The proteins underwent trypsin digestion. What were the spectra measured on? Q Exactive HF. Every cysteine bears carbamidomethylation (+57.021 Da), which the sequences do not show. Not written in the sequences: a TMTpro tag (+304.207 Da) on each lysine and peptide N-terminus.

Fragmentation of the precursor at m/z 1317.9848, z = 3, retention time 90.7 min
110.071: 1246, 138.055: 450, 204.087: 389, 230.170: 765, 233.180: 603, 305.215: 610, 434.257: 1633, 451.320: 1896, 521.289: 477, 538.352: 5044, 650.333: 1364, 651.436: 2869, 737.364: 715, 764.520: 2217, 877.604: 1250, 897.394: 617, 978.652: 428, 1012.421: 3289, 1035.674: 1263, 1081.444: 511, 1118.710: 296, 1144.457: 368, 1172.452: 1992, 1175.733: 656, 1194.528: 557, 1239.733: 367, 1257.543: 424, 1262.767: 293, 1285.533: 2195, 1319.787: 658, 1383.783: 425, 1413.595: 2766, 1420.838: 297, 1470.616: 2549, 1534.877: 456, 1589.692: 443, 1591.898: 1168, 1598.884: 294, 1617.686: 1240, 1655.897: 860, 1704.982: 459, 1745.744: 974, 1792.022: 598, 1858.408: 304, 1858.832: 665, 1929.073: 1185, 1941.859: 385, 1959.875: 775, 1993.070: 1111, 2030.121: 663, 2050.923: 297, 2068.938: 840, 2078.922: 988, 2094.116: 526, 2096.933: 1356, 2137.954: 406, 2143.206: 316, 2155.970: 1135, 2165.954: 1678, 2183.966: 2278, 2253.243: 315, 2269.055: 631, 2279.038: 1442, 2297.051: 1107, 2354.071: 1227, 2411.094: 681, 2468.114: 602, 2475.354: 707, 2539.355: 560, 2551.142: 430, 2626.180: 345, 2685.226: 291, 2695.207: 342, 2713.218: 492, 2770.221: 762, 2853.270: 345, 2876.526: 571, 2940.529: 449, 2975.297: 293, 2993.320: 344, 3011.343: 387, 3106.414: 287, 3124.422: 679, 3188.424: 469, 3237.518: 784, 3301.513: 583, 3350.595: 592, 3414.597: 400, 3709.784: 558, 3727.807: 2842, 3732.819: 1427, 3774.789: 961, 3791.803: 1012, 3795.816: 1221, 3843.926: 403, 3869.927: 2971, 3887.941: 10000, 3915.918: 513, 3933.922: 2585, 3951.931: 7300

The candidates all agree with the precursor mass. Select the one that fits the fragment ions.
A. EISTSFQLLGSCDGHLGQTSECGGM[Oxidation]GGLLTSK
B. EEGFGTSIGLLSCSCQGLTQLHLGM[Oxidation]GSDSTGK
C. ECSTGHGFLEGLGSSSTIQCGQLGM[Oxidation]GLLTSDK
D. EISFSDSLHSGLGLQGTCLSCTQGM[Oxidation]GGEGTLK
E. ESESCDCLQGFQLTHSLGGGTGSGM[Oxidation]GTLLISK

Choice E, ESESCDCLQGFQLTHSLGGGTGSGM[Oxidation]GTLLISK. Count of matched b and y ions: 4 for A, 2 for B, 2 for C, 2 for D and 41 for E.

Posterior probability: 99%
Fragment ions: 110.071 is H immonium, 305.215 is cleaved tag, 434.257 is b1, 451.320 is y1, 521.289 is b2, 538.352 is y2, 650.333 is b3, 651.436 is y3, 737.364 is b4, 764.520 is y4, 877.604 is y5, 897.394 is b5, 978.652 is y6, 1012.421 is b6, 1035.674 is y7, 1118.710 is y8-CH4SO, 1144.457 is a7, 1172.452 is b7, 1175.733 is y9-CH4SO, 1239.733 is y9, 1257.543 is a8, 1262.767 is y10-CH4SO, 1285.533 is b8, 1319.787 is y11-CH4SO, 1383.783 is y11, 1413.595 is b9, 1420.838 is y12-CH4SO, 1470.616 is b10, 1534.877 is y14-CH4SO, 1589.692 is a11, 1591.898 is y15-CH4SO, 1598.884 is y14, 1617.686 is b11, 1655.897 is y15, 1704.982 is y16-CH4SO, 1745.744 is b12, 1792.022 is y17-CH4SO, 1858.832 is b13, 1929.073 is y18-CH4SO, 1941.859 is b14-H2O, 1959.875 is b14, 1993.070 is y18, 2030.121 is y19-CH4SO, 2068.938 is a15, 2078.922 is b15-H2O, 2094.116 is y19, 2096.933 is b15, 2143.206 is y20-CH4SO, 2155.970 is a16, 2165.954 is b16-H2O, 2183.966 is b16, 2269.055 is a17, 2279.038 is b17-H2O, 2297.051 is b17, 2354.071 is b18, 2411.094 is b19, 2468.114 is b20, 2475.354 is y23-CH4SO, 2539.355 is y23, 2551.142 is b21-H2O, 2626.180 is b22, 2685.226 is a23, 2695.207 is b23-H2O, 2713.218 is b23, 2770.221 is b24, 2853.270 is b25-CH4SO, 2876.526 is y26-CH4SO, 2940.529 is y26, 3011.343 is b27-CH4SO, 3124.422 is b28-CH4SO, 3188.424 is b28, 3237.518 is b29-CH4SO, 3301.513 is b29, 3350.595 is b30-CH4SO, 3414.597 is b30, 3951.931 is precursor